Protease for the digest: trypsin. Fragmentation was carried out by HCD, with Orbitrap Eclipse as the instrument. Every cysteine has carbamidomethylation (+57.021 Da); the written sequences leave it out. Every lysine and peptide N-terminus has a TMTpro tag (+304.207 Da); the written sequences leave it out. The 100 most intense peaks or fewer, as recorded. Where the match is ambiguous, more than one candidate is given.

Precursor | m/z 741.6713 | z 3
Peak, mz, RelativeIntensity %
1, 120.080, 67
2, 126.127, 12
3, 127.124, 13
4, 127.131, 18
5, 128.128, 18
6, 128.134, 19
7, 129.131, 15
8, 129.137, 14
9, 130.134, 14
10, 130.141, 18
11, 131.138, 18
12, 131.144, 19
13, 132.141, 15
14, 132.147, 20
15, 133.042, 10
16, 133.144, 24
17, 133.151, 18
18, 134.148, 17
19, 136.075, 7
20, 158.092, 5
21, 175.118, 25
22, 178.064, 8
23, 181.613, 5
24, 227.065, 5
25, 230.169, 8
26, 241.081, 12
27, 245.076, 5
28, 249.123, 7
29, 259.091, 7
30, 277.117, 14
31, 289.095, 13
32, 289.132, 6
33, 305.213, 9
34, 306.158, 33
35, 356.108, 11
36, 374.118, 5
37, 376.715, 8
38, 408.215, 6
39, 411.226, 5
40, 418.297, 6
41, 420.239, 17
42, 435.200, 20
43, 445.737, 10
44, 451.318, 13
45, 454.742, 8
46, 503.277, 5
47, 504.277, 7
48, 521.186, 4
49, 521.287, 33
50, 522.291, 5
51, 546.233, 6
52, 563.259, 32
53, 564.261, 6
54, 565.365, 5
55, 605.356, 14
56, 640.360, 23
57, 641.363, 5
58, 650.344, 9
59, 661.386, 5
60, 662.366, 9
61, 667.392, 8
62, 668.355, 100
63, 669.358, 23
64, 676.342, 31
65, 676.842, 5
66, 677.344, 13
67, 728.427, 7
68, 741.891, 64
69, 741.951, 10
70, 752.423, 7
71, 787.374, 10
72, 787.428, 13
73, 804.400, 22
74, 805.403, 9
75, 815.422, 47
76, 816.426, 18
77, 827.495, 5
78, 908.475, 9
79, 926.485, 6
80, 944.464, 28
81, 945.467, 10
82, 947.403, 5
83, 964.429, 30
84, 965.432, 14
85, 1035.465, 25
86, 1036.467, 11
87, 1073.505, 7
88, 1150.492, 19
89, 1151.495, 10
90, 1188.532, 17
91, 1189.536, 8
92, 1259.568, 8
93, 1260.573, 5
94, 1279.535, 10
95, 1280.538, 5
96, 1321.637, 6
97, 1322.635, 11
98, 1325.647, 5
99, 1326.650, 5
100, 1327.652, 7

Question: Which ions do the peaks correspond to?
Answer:
* 175.118 = y1
* 306.158 = y2
* 435.200 = y3
* 563.259 = y4
* 676.342 = y5
* 804.400 = y6
* 964.429 = y7
* 1035.465 = y8
* 1150.492 = y9
* 1279.535 = y10
* 420.239 = b1
* 521.287 = b2
* 668.355 = b3
* 815.422 = b4
* 944.464 = b5
* 1073.505 = b6
* 1188.532 = b7
* 1259.568 = b8
* 158.092 = y1-NH3
* 289.132 = y2-NH3
* 546.233 = y4-NH3
* 787.374 = y6-NH3
* 947.403 = y7-NH3
* 503.277 = b2-H2O
* 650.344 = b3-H2O
* 640.360 = a3
* 787.428 = a4
* 227.065 = internal-ED-H2O
* 241.081 = internal-EE-H2O
* 245.076 = internal-ED
* 249.123 = internal-TF
* 259.091 = internal-EE
* 277.117 = internal-FE
* 289.095 = internal-CQ
* 356.108 = internal-EED-H2O
* 374.118 = internal-EED
* 521.186 = internal-FEED
* 120.080 = imm. F
* 133.042 = imm. C(cam)
* 305.213 = whole tag
* 126.127 = tag reporter
* 127.124 = tag reporter
* 127.131 = tag reporter
* 128.128 = tag reporter
* 128.134 = tag reporter
* 129.131 = tag reporter
* 129.137 = tag reporter
* 130.134 = tag reporter
* 130.141 = tag reporter
* 131.138 = tag reporter
* 131.144 = tag reporter
* 132.141 = tag reporter
* 132.147 = tag reporter
* 133.144 = tag reporter
* 133.151 = tag reporter
* 134.148 = tag reporter
* 522.291 = b2 M+1
* 564.261 = y4 M+1
* 641.363 = a3 M+1
* 669.358 = b3 M+1
* 677.344 = y5 M+1
* 805.403 = y6 M+1
* 816.426 = b4 M+1
* 945.467 = b5 M+1
* 965.432 = y7 M+1
* 1036.467 = y8 M+1
* 1151.495 = y9 M+1
* 1189.536 = b7 M+1
* 1260.573 = b8 M+1
* 1280.538 = y10 M+1

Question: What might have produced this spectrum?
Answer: DTFFEEDACQLQEMR
Posterior probability: 99%
Next best: n/a

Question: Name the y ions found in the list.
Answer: y1, y2, y3, y4, y5, y6, y7, y8, y9 and y10.

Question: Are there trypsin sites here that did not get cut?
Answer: No missed sites.

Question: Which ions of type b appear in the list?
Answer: b1, b2, b3, b4, b5, b6, b7 and b8.

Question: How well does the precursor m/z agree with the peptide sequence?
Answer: The error is -1.1 ppm relative to the theoretical m/z of 741.6721.